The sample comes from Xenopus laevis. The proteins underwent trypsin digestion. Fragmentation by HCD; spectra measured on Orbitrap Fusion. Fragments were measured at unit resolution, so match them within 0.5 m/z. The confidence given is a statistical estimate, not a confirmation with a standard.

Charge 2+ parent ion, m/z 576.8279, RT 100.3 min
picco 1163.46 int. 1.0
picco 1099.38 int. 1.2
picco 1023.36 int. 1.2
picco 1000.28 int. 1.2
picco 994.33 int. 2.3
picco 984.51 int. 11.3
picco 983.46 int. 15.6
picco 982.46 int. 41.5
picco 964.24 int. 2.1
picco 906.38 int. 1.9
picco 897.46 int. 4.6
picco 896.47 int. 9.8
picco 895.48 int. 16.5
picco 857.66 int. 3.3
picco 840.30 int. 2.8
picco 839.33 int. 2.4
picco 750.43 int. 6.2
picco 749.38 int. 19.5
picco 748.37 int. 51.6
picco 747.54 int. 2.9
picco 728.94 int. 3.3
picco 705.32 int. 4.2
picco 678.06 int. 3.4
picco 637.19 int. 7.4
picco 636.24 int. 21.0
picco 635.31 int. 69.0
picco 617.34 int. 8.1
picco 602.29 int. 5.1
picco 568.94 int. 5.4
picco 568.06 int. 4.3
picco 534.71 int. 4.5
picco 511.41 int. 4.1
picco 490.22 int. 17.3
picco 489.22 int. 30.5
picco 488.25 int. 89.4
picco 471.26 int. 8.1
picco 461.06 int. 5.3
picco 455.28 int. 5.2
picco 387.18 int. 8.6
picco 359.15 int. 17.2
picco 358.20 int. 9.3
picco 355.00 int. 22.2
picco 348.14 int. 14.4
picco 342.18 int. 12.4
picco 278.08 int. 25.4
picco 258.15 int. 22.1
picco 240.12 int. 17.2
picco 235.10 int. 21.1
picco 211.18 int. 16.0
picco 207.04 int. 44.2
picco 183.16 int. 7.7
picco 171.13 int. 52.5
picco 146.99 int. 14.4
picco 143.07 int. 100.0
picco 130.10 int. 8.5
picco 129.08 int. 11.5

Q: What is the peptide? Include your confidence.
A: GLSFLFPLMK
Assignment confidence: near certain, 99%
Other contenders: n/a

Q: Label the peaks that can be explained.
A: 129.08 (y1-H2O) | 143.07 (a2) | 146.99 (y1) | 171.13 (b2) | 240.12 (b3-H2O) | 258.15 (b3) | 278.08 (y2) | 387.18 (b4-H2O) | 471.26 (y4-NH3) | 488.25 (y4) | 489.22 (y4 isotope) | 617.34 (y5-H2O) | 635.31 (y5) | 636.24 (y5 isotope) | 748.37 (y6) | 749.38 (y6 isotope) | 895.48 (y7) | 896.47 (y7 isotope) | 982.46 (y8) | 983.46 (y8 isotope)

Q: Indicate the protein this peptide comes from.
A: Eukaryotic translation initiation factor 4 gamma 2 (XELAEV_18021771mg, A0A974HML4), residues 823 to 832; the same sequence is also encoded elsewhere (other genes: 3).

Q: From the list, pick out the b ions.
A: b2 and b3.

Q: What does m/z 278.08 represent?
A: m/z 278.08 corresponds to y2, i.e. the last 2 residues (MK), charge 1+.